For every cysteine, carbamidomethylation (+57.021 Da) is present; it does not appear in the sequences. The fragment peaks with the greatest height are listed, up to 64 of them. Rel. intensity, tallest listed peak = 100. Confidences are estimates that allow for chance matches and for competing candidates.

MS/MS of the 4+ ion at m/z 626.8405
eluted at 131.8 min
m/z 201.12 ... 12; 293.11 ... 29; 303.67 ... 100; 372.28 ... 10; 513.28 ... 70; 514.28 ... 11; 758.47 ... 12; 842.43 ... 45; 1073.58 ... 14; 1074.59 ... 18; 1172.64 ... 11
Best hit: RGLGELTDVYEVVWEKLQELK (prob. 0.60)
Precursor neutral mass: 2503.333 Da
Matched peaks: y6 = 758.47; y8 = 1073.58; b5 = 513.28; b8 = 842.43; int. YE = 293.11; y8 isotope = 1074.59

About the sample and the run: The biological source of the sample is Streptococcus mutans serotype C. Sample details: material: cytoplasmic membrane; medium: Terleckyj defined medium; genotype: wild type. Proteins were proteolysed with trypsin. Spectra from Q Exactive HF.